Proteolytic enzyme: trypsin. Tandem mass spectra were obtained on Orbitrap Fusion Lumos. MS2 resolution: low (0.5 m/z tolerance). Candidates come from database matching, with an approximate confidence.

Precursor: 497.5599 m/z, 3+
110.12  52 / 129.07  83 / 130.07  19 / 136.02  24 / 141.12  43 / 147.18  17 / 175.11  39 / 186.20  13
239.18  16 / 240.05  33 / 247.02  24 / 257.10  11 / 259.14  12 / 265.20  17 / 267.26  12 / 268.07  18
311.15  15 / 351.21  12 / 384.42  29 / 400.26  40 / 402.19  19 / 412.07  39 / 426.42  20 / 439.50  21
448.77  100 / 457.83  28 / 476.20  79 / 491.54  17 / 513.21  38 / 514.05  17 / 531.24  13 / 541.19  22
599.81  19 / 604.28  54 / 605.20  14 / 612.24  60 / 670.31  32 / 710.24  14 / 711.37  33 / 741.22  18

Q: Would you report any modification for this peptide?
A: Nope.

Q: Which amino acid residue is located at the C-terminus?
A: R, arginine.

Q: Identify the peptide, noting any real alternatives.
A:
1) EYHEEAQKWDR (confidence 0.99)

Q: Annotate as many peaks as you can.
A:
110.12 imm H
136.02 imm Y
175.11 y1
265.20 a2
400.26 y9+++
402.19 y6++ or a3
412.07 b3-H2O
457.83 y7-H2O++
476.20 y3
491.54 parent-H2O+++
531.24 y8++ or a4
541.19 b4-H2O
599.81 y9++
604.28 y4
605.20 y4 isotope
741.22 b6-H2O

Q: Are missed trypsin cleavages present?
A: 1 altogether: after K8.

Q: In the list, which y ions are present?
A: y1, y3, y4 and y9.

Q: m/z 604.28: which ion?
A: m/z 604.28 is assigned as y4, that is, the last 4 residues (KWDR), charge 1+.